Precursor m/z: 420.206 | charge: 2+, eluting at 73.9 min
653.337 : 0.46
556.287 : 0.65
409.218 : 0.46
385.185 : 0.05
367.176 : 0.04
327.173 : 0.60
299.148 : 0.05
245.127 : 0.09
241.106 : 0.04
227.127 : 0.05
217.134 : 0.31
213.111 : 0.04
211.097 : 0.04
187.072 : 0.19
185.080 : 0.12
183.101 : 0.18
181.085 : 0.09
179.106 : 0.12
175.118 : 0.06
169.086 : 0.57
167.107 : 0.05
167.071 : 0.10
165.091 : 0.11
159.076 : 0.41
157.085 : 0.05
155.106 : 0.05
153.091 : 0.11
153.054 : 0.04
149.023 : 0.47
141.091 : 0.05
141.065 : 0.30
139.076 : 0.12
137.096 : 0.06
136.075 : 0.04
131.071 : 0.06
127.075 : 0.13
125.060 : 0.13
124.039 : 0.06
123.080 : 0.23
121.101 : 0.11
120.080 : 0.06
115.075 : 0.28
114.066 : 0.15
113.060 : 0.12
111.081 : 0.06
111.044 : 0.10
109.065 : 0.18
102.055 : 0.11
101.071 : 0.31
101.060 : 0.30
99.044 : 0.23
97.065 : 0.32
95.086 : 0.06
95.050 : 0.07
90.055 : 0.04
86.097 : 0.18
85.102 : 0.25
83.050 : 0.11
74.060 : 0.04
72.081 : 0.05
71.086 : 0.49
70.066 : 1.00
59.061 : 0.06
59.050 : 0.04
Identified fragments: 175.118 = y1 | 409.218 = y3 | 556.287 = y4 | 653.337 = y5 | 327.173 = y5(2+) | 187.072 = b2 | 159.076 = a2 | 70.066 = Imm-P | 102.055 = Imm-E | 120.080 = Imm-F
Peptide: GEPFSFR (probable)
Modified residues: none
Monoisotopic mass: 838.3974 Da
Matched intensity: 35%
Bond coverage: 4 of 6
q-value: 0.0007
Protein's organism: Chlamydomonas reinhardtii
Neutral mass: 838.397 Da

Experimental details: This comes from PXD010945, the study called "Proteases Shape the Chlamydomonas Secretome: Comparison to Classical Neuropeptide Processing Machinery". Sample species: Chlamydomonas reinhardtii. Experimental condition: material: soluble secretome of mating gametes; extract: SDS-PAGE gel slice, tryptic digest. The protease used was trypsin. The experiment used Orbitrap Fusion as its mass spectrometer.